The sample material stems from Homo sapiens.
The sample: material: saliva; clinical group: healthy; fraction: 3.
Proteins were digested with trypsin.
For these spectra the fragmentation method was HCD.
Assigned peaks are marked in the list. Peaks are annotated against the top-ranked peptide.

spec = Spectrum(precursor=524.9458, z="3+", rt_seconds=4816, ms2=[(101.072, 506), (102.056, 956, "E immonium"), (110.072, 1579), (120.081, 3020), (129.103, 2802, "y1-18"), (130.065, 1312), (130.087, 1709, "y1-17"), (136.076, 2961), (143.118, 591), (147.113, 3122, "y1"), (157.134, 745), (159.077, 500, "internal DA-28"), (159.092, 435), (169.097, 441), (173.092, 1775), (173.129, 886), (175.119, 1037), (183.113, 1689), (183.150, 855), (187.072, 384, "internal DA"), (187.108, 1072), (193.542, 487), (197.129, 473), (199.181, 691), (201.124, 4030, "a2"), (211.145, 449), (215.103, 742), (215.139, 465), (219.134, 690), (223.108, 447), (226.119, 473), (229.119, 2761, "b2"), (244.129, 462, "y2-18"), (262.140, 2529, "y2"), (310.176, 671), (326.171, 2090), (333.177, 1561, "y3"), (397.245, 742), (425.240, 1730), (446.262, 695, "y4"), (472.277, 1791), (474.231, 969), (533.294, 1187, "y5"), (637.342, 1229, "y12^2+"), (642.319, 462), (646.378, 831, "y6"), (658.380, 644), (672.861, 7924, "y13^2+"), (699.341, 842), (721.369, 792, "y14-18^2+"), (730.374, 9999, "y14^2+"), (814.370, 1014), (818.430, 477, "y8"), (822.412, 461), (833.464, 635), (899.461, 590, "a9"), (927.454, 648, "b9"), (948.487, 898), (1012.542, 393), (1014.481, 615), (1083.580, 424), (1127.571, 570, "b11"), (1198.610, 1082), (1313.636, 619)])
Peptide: LDAGRLEGDLSLADK
Match confidence: 90%
Next best: LDGARLEGDLSLADK (prob. 5%)
Molecular formula: C66H113N19O25 | Calculated mass: 1571.8155 Da | Mass error: +0.0 ppm | From protein: Protein AHNAK2 (AHNAK2, Q8IVF2) | Protein positions: 3615-3629 | Protein's organism: Homo sapiens | Neutral mass: 1571.816 Da | Stretches of unproven order: G4-E7, G8-D9